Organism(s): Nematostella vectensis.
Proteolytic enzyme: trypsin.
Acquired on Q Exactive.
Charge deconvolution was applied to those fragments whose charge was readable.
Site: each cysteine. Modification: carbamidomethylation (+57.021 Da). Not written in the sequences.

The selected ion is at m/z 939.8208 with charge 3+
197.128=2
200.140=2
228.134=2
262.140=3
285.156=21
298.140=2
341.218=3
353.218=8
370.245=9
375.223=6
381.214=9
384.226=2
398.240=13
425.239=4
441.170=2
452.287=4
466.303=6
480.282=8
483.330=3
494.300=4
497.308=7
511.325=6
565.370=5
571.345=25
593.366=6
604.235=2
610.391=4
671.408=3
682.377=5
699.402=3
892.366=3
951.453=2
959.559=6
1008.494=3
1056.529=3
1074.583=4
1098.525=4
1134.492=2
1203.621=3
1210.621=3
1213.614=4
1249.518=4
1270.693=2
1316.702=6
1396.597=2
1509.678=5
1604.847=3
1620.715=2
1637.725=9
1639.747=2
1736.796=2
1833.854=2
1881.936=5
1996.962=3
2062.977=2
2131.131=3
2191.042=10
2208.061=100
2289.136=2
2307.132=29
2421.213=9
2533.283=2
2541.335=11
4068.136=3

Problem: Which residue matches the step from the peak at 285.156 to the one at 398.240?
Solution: A difference of 113.084 is observed; it matches leucine or isoleucine (L/I), residue mass 113.084.

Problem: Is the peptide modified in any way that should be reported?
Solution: Nope.

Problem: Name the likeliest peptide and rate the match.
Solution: IGNLLVPNDNYCKLEDFIQPVLDK (secure, 99%)

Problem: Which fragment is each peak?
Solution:
y18	2208.061
y19	2307.132
y5	571.345
b3	285.156
b4	398.240
y18-NH3	2191.042
b4-NH3	381.214
a4	370.245
y8++	480.282
b5	511.325
y8	959.559
b6-NH3	593.366
y3	375.223
y11	1316.702
y15	1881.936
y6-NH3	682.377
b11	1213.614
int. PVLD	425.239
b6	610.391
b5-NH3	494.300
y9	1074.583
y6	699.402
int. NLL	341.218
a5	483.330
y10	1203.621
y2	262.140
y13	1604.847
y16	1996.962
y20++	1210.621
int. VP	197.128
int. NL	228.134
y19-H2O	2289.136
int. PNDN	441.170
int. NL-CO	200.140
y21	2533.283
int. PNDNY	604.235

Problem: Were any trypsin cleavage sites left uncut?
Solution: Cleavage was missed after K13, for a total of 1.

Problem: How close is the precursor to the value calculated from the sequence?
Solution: A theoretical m/z of 939.8212 puts the error at -0.5 ppm.

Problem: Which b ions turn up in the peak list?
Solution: b3, b4, b5, b6 and b11.